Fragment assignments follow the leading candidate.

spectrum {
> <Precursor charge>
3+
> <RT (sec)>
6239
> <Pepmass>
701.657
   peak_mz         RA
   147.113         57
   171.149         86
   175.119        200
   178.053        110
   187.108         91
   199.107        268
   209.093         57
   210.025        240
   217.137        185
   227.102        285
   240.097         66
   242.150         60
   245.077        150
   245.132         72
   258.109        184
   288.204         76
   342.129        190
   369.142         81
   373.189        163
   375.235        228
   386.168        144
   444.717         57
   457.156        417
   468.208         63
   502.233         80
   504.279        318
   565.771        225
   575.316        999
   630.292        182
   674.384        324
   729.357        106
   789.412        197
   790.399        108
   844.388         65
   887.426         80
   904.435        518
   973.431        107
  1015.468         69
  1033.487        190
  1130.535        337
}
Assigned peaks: 175.119: y1; 288.204: y2; 375.235: y3; 504.279: y4; 575.316: y5; 674.384: y6; 789.412: y7; 904.435: y8; 1033.487: y9; 1130.535: y10; 565.771: y10^2+; 245.132: b2; 373.189: b3; 502.233: b4; 630.292: b5; 729.357: b6; 844.388: b7; 973.431: b8; 1015.468: y9-H2O; 217.137: a2; 199.107: int. EP-CO; 209.093: int. EP-H2O; 227.102: int. EP; 240.097: int. QE-H2O; 242.150: int. LQ; 245.077: int. DE; 258.109: int. QE; 342.129: int. DEP; 386.168: int. QEQ; 457.156: int. PEDD
Shortlist:
1) MLQEQVDEPEDDVAESIR (99%)
Elemental formula: C86H139N23O36S; Intensity explained: 87%; Source protein: Uncharacterized protein (LtaPh_2800100, A0A640KJM6); Observed mass: 2101.949 Da; Residues whose order the peaks leave open: M1-L2

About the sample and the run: Organisms in this study: Leishmania tarentolae and Trypanosoma cruzi cruzi. Digestion was done with trypsin. Acquisition details: instrument Q Exactive, fragmentation HCD.